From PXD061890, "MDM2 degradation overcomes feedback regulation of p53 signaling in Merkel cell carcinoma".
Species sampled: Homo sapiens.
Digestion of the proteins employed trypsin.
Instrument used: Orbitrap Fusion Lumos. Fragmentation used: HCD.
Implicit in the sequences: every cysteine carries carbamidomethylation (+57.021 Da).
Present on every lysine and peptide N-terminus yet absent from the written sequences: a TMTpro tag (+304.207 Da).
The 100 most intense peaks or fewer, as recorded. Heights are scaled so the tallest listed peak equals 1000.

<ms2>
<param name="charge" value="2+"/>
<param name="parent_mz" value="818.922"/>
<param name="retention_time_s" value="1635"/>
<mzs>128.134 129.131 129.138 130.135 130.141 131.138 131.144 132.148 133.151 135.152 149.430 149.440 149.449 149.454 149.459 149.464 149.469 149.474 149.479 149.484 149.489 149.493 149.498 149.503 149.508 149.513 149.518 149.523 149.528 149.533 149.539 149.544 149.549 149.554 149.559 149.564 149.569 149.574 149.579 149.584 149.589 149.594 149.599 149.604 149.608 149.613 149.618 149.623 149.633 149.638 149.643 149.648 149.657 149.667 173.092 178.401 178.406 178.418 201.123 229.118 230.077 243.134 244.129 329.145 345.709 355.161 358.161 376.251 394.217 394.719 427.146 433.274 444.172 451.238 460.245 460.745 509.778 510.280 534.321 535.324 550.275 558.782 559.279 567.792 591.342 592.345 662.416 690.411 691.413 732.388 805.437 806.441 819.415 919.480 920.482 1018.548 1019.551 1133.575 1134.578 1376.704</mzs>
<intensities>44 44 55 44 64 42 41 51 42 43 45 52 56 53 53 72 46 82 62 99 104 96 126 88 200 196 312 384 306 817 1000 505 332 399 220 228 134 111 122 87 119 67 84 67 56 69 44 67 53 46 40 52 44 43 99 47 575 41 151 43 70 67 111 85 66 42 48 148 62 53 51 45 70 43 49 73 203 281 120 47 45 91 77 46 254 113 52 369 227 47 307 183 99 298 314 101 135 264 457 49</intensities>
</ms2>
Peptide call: AGTGVDNVDLEAAT (firm)
Modifications: only the fixed ones | Molecular formula: C62[13C]7H114N16[15N]2O27 | Theoretical neutral mass: 1635.8276 Da | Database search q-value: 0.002 | Organism: Homo sapiens
Marked peaks: 376.251 = b1, 433.274 = b2, 534.321 = b3, 591.342 = b4, 690.411 = b5, 805.437 = b6, 919.480 = b7, 1018.548 = b8, 1133.575 = b9, 173.092 = y2-H2O, 244.129 = y3-H2O, 662.416 = a5, 128.134 = reporter ion, 129.131 = reporter ion, 129.138 = reporter ion, 130.135 = reporter ion, 130.141 = reporter ion, 131.138 = reporter ion, 131.144 = reporter ion, 132.148 = reporter ion, 133.151 = reporter ion, 135.152 = reporter ion, 535.324 = b3 M+1, 592.345 = b4 M+1, 691.413 = b5 M+1, 806.441 = b6 M+1, 920.482 = b7 M+1